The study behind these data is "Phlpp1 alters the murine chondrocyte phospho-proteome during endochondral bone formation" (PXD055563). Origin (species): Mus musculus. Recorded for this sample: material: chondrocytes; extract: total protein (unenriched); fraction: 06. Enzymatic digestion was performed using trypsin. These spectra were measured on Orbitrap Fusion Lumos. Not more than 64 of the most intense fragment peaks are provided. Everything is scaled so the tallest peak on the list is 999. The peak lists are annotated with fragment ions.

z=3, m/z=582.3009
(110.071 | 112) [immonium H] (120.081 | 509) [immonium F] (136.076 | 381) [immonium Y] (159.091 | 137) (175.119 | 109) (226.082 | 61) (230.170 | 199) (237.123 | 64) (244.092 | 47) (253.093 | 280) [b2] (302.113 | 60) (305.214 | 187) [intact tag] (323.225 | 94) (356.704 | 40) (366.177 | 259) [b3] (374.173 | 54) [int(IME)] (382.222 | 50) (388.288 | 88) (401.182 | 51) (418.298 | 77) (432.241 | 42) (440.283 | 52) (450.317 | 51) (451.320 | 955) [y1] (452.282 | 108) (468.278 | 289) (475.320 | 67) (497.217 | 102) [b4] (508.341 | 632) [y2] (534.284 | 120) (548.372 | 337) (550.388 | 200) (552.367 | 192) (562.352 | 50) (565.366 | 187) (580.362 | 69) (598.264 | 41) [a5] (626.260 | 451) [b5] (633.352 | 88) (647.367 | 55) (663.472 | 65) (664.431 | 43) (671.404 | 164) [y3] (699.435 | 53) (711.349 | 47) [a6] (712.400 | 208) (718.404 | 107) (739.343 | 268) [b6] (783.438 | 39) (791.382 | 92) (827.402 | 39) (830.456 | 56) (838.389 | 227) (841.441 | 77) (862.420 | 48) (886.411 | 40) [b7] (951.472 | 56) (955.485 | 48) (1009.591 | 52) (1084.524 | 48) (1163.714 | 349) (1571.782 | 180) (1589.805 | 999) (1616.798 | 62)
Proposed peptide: DHIMEIFSTYGK[TMTpro], 0.99
Molecular formula: C73[13C]7H122N16[15N]2O23S
Calculated mass: 1743.8826 Da
Bond coverage: 9 of 11
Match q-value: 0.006
Observed mass: 1743.881 Da
Stretches of unproven order: D1-H2, S8-T9